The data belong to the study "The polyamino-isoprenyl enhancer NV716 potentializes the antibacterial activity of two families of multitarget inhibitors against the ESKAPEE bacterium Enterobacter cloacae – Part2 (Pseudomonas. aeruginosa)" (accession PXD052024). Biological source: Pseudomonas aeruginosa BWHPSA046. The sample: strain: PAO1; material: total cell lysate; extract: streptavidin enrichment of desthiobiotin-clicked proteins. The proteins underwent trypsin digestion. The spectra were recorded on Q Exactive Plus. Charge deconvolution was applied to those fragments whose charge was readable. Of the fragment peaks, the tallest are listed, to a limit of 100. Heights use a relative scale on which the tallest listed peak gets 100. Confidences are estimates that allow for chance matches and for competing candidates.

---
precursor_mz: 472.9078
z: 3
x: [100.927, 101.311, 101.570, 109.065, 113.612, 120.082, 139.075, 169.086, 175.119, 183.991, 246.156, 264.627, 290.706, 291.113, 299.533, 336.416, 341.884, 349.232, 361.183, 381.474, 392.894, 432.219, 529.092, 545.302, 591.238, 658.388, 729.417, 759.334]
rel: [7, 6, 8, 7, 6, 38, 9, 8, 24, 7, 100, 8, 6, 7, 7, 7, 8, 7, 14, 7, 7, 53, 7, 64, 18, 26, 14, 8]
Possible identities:
1. AGAEDFPALLADAR (almost certain)
PTMs: none
Formula: C62H97N17O21
Calculated monoisotopic mass: 1415.7045 Da
Matched intensity: 73%
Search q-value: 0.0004
Peak assignments:
F immonium 120.082
y1 175.119
y2 246.156
y3 361.183
y4 432.219
y5 545.302
b6 591.238
y6 658.388
y7 729.417
b8 759.334